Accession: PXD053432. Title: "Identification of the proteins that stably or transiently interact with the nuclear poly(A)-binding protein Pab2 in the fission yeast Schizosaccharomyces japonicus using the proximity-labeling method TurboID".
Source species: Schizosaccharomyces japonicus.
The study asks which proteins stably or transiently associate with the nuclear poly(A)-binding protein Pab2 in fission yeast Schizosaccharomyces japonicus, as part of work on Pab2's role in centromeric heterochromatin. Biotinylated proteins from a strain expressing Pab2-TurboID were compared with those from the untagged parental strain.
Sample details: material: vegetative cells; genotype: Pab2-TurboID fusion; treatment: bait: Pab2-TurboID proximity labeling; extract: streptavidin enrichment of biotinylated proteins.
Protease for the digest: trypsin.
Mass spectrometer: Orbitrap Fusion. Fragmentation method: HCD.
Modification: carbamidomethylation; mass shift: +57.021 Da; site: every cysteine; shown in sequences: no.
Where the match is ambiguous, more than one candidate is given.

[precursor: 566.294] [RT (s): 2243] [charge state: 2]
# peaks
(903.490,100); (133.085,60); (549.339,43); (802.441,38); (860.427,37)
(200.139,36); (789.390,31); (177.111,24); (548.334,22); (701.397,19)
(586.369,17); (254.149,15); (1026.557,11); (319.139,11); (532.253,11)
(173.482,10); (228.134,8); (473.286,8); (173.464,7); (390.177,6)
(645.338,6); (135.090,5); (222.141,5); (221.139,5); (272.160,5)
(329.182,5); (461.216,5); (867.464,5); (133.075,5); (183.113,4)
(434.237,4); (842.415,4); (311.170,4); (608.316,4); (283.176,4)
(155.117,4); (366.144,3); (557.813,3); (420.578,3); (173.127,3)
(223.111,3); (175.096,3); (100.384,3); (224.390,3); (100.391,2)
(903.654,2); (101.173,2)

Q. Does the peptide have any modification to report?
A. No, none.

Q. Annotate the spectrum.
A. b3-H2O+ at 254.149; b3+ at 272.160; y2+ at 319.139; int. SIAG at 329.182; y3+ at 390.177; y4+ at 461.216; y5+ at 532.253; y6+ at 645.338; y8+ at 789.390; y9-H2O+ at 842.415; y9+ at 860.427

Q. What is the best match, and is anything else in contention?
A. ASIAGSIAAAHY
Reliability: very strong

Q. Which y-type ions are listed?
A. y2, y3, y4, y5, y6, y8 and y9.

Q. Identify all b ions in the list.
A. b3.

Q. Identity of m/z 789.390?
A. The ion y8+ gives the peak at m/z 789.390; it corresponds to the last 8 residues (GSIAAAHY), charge 1+.